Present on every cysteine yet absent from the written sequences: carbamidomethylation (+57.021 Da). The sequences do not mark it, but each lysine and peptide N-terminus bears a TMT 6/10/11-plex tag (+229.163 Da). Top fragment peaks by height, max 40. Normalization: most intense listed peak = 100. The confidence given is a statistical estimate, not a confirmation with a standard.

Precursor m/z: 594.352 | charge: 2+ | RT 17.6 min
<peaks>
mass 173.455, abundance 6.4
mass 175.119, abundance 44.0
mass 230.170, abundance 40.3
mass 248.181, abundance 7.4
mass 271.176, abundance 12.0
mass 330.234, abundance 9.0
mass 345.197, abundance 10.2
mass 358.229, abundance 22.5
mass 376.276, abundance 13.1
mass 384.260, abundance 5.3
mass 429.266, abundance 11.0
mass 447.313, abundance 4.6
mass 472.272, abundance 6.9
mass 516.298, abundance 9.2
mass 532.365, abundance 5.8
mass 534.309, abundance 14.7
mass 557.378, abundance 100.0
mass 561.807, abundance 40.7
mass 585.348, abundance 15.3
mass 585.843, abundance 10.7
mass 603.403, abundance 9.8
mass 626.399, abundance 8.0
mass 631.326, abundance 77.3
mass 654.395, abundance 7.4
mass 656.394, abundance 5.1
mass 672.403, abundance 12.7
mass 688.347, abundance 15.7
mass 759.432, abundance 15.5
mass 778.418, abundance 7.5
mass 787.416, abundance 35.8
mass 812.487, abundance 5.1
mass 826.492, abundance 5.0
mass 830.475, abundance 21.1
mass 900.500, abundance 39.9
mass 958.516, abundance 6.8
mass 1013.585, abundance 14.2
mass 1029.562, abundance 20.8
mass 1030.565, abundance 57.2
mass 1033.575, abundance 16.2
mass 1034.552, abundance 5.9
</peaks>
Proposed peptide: QASN[Deamidated]GVLIR
ID confidence: almost certain, 99%
PTMs: deamidation on N4; Elemental formula: C48[13C]4H91N14[15N]O16; Explained intensity: 66%; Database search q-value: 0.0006; Protein: Aminopeptidase N (ANPEP, P15144); Organism: Homo sapiens
Peaks accounted for: 175.119 [y1] | 557.378 [y5] | 672.403 [y6] | 759.432 [y7] | 830.475 [y8] | 358.229 [b1] | 429.266 [b2] | 516.298 [b3] | 631.326 [b4] | 688.347 [b5] | 787.416 [b6] | 900.500 [b7] | 1013.585 [b8] | 271.176 [y2-NH3] | 384.260 [y3-NH3] | 330.234 [a1] | 585.348 [precursor-H2O²⁺] | 585.843 [precursor-NH3²⁺] | 230.170 [intact tag]

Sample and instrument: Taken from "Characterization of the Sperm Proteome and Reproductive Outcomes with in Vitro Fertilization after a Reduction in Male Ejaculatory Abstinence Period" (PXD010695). Taxon: Homo sapiens. Protease for the digest: trypsin. Measured on Orbitrap Fusion (HCD).